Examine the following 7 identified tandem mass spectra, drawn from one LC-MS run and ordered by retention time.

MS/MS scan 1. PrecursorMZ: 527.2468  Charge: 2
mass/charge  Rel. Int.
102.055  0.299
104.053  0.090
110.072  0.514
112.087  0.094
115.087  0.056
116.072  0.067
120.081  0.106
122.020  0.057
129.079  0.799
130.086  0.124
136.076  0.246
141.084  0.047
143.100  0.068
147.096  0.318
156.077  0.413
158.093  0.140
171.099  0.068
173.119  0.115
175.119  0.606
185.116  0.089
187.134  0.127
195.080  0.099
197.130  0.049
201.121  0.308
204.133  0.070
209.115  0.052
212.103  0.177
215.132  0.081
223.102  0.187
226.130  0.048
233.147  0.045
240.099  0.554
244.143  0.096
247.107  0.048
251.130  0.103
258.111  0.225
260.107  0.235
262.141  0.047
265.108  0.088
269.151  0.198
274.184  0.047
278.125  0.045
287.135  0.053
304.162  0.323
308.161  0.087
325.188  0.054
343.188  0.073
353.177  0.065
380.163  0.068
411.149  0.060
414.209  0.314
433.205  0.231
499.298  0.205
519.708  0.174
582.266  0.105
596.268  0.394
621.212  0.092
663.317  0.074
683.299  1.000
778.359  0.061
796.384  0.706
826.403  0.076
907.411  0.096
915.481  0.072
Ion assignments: 175.119 (y1) | 304.162 (y2) | 433.205 (y3) | 596.268 (y4) | 683.299 (y5) | 796.384 (y6) | 258.111 (b2) | 158.093 (y1-NH3) | 287.135 (y2-NH3) | 907.411 (y7-NH3) | 240.099 (b2-H2O) | 102.055 (a1) | 201.121 (internal-LS) | 112.087 (imm R-NH3) | 136.076 (imm Y)
Putative peptide: EQLSYEER
Certainty: 99%
Calculated monoisotopic mass: 1052.4775 Da; Error: +1.5 ppm; Neutral mass: 1052.479 Da

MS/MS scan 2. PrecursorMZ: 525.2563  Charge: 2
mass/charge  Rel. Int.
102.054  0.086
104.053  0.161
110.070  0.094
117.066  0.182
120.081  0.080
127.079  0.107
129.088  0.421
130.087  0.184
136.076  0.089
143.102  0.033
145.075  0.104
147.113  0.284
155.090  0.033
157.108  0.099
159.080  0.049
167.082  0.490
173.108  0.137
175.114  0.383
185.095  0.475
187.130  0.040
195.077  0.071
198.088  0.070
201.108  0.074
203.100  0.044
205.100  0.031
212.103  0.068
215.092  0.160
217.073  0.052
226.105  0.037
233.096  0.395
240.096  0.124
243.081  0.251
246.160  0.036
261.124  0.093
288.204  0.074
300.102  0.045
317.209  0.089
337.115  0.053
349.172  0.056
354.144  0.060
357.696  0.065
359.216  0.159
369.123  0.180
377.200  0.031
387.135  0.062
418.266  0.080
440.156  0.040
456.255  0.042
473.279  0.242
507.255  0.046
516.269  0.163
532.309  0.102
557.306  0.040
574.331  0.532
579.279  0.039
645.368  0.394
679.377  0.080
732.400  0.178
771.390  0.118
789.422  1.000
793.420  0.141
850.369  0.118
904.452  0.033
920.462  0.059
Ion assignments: 288.204 (y2) | 473.279 (y4) | 574.331 (y5) | 645.368 (y6) | 732.400 (y7) | 789.422 (y8) | 920.462 (y9) | 157.108 (y1-H2O) | 456.255 (y4-NH3) | 557.306 (y5-NH3) | 357.696 (y7-H2O^2) | 243.081 (b2-H2O) | 300.102 (b3-H2O) | 387.135 (b4-H2O) | 102.054 (a1) | 233.096 (a2) | 104.053 (imm M)
Putative peptide: EMGSATNALR
Certainty: 99%
Calculated monoisotopic mass: 1048.4971 Da; Error: +0.9 ppm; Neutral mass: 1048.498 Da

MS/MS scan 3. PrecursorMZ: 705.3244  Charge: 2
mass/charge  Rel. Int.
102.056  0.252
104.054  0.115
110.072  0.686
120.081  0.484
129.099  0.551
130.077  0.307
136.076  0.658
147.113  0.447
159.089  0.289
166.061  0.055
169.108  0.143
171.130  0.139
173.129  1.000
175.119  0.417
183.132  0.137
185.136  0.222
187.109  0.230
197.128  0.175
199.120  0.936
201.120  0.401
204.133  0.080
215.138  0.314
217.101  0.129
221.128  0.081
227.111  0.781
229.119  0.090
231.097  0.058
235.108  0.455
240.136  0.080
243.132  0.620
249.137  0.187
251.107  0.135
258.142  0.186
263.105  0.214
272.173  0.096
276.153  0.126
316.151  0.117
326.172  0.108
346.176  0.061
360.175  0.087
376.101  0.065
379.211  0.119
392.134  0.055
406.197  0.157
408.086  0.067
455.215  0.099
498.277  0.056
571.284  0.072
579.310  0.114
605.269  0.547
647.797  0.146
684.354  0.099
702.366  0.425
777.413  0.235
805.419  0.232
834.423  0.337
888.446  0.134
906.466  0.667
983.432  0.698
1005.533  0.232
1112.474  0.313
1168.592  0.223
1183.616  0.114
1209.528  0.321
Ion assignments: 147.113 (y1) | 276.153 (y2) | 579.310 (y5) | 777.413 (y7) | 834.423 (y8) | 983.432 (y9) | 1112.474 (y10) | 1209.528 (y11) | 605.269 (y11^2) | 201.120 (b2) | 258.142 (y2-H2O) | 173.129 (a2) | 376.101 (internal-PEC[+45.9877]) | 102.056 (imm E) | 120.081 (imm F)
Putative peptide: SIPEC[+45.9877]GPTGFVEK
Certainty: 99%
Calculated monoisotopic mass: 1408.6367 Da; Error: -1.7 ppm; Neutral mass: 1408.634 Da

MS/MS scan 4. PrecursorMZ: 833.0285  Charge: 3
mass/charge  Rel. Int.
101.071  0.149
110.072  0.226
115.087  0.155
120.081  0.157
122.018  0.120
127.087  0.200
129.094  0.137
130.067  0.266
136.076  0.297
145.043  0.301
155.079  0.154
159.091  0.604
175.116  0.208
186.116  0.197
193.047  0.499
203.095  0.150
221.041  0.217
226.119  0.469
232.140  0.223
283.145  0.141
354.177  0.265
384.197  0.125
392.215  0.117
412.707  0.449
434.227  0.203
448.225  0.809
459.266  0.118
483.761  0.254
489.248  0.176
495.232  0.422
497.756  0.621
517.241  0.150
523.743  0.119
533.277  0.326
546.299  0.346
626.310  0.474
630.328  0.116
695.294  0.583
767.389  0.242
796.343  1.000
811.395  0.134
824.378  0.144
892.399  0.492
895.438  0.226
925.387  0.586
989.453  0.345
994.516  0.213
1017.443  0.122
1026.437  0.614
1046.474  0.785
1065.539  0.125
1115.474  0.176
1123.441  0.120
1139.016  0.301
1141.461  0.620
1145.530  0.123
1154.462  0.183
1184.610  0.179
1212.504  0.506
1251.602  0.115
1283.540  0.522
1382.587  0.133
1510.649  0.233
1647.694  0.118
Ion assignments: 175.116 (y1) | 232.140 (y2) | 459.266 (y4) | 546.299 (y5) | 695.294 (y6) | 796.343 (y7) | 925.387 (y8) | 1026.437 (y9) | 1141.461 (y10) | 1212.504 (y11) | 1283.540 (y12) | 1382.587 (y13) | 1510.649 (y15) | 1647.694 (y16) | 824.378 (y16^2) | 1139.016 (y21^2) | 221.041 (b2) | 1115.474 (b10) | 1123.441 (y10-H2O) | 1017.443 (y19-H2O^2) | 193.047 (a2) | 226.119 (internal-PQ) | 354.177 (internal-PQQ) | 517.241 (internal-PQQY) | 630.328 (internal-PQQYL) | 101.071 (imm Q) | 110.072 (imm H) | 136.076 (imm Y)
Putative peptide: C[+45.9877]APQQYLHGAVAADTETC[+45.9877]SNIGR
Certainty: 99%
Calculated monoisotopic mass: 2496.0654 Da; Error: -0.7 ppm; Neutral mass: 2496.064 Da

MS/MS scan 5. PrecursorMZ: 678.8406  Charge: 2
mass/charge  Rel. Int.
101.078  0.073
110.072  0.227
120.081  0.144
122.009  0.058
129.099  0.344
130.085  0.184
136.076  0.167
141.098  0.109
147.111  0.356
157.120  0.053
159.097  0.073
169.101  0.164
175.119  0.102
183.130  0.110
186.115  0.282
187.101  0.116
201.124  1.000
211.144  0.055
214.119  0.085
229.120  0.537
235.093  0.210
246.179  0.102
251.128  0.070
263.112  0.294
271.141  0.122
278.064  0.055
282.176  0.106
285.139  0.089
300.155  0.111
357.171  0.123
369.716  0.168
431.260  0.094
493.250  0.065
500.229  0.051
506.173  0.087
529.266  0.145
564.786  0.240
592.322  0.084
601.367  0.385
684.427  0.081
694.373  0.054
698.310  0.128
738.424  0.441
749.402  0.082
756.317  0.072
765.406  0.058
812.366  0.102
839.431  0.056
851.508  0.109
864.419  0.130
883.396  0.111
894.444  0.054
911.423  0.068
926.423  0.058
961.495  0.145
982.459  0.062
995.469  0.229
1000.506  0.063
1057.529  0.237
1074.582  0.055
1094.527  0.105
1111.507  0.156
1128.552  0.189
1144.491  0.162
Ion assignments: 147.111 (y1) | 246.179 (y2) | 431.260 (y4) | 601.367 (y6) | 738.424 (y7) | 369.716 (y7^2) | 851.508 (y8) | 1000.506 (y9) | 1057.529 (y10) | 529.266 (y10^2) | 1128.552 (y11) | 564.786 (y11^2) | 229.120 (b2) | 300.155 (b3) | 506.173 (b5) | 756.317 (b7) | 926.423 (b9) | 1111.507 (b11) | 130.085 (y1-NH3) | 201.124 (a2) | 214.119 (internal-NV) | 278.064 (internal-AGC[+45.9877]) | 110.072 (imm H)
Putative peptide: DLAGC[+45.9877]IHGLANVK
Certainty: 99%
Calculated monoisotopic mass: 1355.6690 Da; Error: -1.7 ppm; Neutral mass: 1355.667 Da

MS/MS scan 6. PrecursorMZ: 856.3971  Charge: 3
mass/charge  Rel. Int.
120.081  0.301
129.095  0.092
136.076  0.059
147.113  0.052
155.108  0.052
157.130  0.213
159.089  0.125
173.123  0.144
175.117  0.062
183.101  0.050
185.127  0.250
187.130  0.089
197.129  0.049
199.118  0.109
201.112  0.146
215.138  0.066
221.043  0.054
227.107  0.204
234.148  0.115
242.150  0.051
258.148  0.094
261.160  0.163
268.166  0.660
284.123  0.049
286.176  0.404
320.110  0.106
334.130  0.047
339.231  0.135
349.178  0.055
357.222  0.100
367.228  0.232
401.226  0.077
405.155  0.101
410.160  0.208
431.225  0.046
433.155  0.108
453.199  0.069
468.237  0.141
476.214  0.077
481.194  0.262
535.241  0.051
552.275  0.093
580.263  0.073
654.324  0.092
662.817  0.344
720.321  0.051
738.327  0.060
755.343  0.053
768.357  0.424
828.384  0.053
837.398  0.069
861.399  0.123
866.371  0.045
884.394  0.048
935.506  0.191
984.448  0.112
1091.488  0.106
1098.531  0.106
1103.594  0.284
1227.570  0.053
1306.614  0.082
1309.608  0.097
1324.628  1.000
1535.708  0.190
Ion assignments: 175.117 (y1) | 654.324 (y6) | 935.506 (y9) | 1103.594 (y11) | 1309.608 (y13) | 1535.708 (y15) | 768.357 (y15^2) | 861.399 (y16^2) | 476.214 (b5) | 828.384 (b9-H2O) | 284.123 (internal-PEG) | 120.081 (imm F) | 159.089 (imm W)
Putative peptide: AGFEAVEAAWPEGC[+45.9877]PAPALHAAAER
Certainty: 90%
Calculated monoisotopic mass: 2566.1733 Da; Error: -1.5 ppm; Neutral mass: 2566.169 Da

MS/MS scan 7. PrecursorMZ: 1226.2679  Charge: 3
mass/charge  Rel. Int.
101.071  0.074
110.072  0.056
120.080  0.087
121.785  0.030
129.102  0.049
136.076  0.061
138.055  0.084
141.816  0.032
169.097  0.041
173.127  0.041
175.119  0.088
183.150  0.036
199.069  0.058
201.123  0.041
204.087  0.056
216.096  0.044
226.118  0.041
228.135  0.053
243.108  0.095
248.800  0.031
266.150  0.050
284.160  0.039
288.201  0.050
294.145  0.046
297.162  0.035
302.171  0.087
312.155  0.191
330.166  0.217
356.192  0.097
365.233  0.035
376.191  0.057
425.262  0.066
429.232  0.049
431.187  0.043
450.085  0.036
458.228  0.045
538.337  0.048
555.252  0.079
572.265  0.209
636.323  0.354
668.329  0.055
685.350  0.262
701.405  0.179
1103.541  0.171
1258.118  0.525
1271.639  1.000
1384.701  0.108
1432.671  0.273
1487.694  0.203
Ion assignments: 175.119 (y1) | 288.201 (y2) | 425.262 (y3) | 538.337 (y4) | 701.405 (y5) | 1103.541 (y9) | 1271.639 (y11) | 636.323 (y11^2) | 1384.701 (y12) | 1258.118 (y23^2) | 1432.671 (y26^2) | 330.166 (b3) | 458.228 (b4) | 572.265 (b5) | 685.350 (b6) | 1487.694 (y27-H2O^2) | 199.069 (b2-H2O) | 312.155 (b3-H2O) | 668.329 (b6-NH3) | 302.171 (a3) | 169.097 (internal-PA) | 173.127 (internal-SI-CO) | 201.123 (internal-SI) | 216.096 (internal-QS) | 226.118 (internal-PAG) | 228.135 (internal-NL) | 243.108 (internal-QN) | 356.192 (internal-IQN) | 101.071 (imm Q) | 110.072 (imm H) | 120.080 (imm F) | 136.076 (imm Y)
Putative peptide: [+42.0106]-SSIQNLQSFDPFADATKGDDLLPAGTEDYIHIR
Certainty: 90%
Calculated monoisotopic mass: 3675.7693 Da; Error: +3.4 ppm; Neutral mass: 3675.782 Da

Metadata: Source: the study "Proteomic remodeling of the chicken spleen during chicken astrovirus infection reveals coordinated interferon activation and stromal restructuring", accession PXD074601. The sample under study is from Gallus gallus. Proteins were cut into peptides with trypsin. The instrument was Q Exactive.